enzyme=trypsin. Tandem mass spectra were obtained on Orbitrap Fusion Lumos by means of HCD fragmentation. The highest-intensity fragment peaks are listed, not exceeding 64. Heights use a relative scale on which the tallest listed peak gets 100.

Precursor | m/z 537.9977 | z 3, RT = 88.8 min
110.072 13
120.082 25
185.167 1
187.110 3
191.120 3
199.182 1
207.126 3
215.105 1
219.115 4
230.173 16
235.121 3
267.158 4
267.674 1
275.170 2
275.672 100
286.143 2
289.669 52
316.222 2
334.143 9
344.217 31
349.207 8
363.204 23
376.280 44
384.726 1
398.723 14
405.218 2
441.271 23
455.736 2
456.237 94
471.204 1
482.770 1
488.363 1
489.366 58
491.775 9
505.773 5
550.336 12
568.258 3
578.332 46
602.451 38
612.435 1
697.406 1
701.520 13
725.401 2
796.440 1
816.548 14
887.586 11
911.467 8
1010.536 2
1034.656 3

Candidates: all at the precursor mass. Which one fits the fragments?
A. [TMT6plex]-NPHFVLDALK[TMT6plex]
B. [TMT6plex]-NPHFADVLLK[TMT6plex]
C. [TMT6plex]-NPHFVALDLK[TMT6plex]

B, namely [TMT6plex]-NPHFADVLLK[TMT6plex].

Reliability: 99%
Peak assignments: 456.237 b6++, 489.366 y2+, 289.669 b3++, 578.332 b3+, 376.280 y1+, 602.451 y3+, 344.217 b1+, 120.082 imm. F, 363.204 b4++, 441.271 b2+, 230.173 intact tag, 398.723 b5++, 816.548 y5+, 701.520 y4+, 110.072 imm. H, 550.336 a3+, 887.586 y6+, 334.143 int(FAD), 911.467 b6+, 505.773 b7++, 219.115 int(FA), 191.120 int(FA-CO), 207.126 int(PH-CO), 568.258 int(PHFAD), 1034.656 y7+, 235.121 int(PH), 187.110 int(DV-CO), 316.222 a1+, 725.401 b4+, 286.143 int(ADV), 1010.536 b7+, 471.204 int(HFAD), 697.406 a4+, 215.105 int(DV), 796.440 b5+